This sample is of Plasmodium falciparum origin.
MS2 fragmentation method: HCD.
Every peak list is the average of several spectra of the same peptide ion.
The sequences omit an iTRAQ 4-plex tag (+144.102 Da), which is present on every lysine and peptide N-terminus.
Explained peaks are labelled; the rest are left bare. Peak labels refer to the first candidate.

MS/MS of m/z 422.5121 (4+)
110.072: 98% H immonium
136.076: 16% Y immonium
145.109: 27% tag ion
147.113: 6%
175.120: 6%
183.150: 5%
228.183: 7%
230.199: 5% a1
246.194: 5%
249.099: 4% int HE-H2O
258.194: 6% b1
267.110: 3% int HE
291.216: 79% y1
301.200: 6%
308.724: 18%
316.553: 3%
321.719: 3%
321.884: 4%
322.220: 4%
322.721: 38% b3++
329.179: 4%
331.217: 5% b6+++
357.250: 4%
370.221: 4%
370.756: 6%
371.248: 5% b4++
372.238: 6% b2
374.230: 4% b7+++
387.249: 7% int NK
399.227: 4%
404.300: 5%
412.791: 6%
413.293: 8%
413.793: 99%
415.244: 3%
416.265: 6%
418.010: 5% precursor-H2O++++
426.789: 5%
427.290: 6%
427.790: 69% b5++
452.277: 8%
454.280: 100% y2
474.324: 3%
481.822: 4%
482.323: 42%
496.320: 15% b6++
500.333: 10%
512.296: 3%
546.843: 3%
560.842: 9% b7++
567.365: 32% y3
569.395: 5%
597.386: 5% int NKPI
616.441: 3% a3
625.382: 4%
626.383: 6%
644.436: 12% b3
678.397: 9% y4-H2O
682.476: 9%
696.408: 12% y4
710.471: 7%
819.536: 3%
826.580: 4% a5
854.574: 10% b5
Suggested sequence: LNKPIHELYK (confidence 0.99)
Modifications: only the fixed ones; Molecular formula: C71[13C]9H131N18[15N]3O18; Calculated monoisotopic mass: 1686.0194 Da; Intensity explained: 64%; Bond coverage: 9 of 9